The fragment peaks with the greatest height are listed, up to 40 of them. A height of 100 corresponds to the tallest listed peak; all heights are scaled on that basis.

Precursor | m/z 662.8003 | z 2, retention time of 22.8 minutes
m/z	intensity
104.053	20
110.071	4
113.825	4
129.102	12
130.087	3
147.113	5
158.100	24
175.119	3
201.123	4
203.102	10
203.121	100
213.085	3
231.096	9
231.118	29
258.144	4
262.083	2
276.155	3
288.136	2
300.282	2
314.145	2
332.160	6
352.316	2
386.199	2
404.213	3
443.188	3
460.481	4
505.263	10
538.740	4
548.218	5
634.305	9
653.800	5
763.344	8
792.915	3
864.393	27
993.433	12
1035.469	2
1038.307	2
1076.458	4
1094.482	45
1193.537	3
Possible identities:
1. MVTETEETQEK (confident)
Molecular formula: C53H89N13O24S; Calculated monoisotopic mass: 1323.5864 Da; Error: -0.3 ppm; Explained intensity: 84%; Protein: Splicing regulator SDE2 (SDE2, Q6IQ49); Protein positions: 312-322; Taxon: Homo sapiens; Residues whose order the peaks leave open: none
Ion assignments:
imm(M)	104.05
y1-H2O	129.10
y1-NH3	130.09
y1	147.11
int. VT	201.12
int. TE-CO	203.10
a2	203.12
int. TE-H2O	213.09
int. TE	231.10
b2	231.12
y2-H2O	258.14
y2	276.16
b3	332.16
y3-H2O	386.20
y3	404.21
y4	505.26
y9-H2O++	538.74
y5	634.31
p-H2O++	653.80
y6	763.34
y7	864.39
y8	993.43
y9-H2O	1076.46
y9	1094.48
y10	1193.54

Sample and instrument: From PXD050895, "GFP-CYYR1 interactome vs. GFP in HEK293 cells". Source species: Homo sapiens. Sample conditions: strain: HEK293; material: cell lysate; extract: GFP-Trap affinity pull-down. Protein digestion was performed with trypsin. Fragmentation was carried out by HCD, with Q Exactive HF-X as the instrument.